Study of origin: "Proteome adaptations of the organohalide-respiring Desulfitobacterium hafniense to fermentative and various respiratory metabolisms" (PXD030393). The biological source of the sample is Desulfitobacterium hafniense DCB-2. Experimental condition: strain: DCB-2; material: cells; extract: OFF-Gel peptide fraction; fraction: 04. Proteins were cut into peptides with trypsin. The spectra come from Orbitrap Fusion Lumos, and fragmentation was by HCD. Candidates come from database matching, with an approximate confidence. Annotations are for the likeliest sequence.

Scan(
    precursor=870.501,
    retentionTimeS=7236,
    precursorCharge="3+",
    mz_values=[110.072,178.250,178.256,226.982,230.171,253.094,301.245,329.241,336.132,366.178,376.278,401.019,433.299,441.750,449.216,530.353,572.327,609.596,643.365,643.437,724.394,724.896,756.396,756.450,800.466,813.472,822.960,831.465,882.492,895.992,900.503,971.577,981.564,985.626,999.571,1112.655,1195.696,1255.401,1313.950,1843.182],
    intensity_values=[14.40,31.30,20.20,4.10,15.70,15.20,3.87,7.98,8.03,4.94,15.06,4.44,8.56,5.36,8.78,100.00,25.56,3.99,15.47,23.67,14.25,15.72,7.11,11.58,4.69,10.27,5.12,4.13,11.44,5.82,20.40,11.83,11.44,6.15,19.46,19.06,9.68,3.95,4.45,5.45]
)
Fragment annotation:
y1: 376.278
y2: 433.299
y3: 530.353
y4: 643.437
y7: 985.626
b1: 329.241
b3: 572.327
b4: 643.365
b5: 756.450
b6: 813.472
b7: 900.503
b8: 999.571
b9: 1112.655
b12(2+): 756.396
b7-H2O: 882.492
b8-H2O: 981.564
b10-CH4SO: 1195.696
a1: 301.245
a8: 971.577
internal HD: 253.094
internal HDL: 366.178
H immonium: 110.072
cleaved tag: 230.171
Putative IDs: {"[TMT6plex]-VQDAIGSVLM[Oxidation]HDLTQIIPGK[TMT6plex]": 0.99}
Chemical formula: C110[13C]8H199N27[15N]2O34S
Monoisotopic mass: 2608.4664 Da
Matched intensity: 72%
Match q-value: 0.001
Protein match: Molybdopterin molybdenumtransferase (Dhaf_2761, B8FWH4)
Protein's organism: Desulfitobacterium hafniense
Residues the ladder does not order: Q2-D3, M10-D12, T14-I16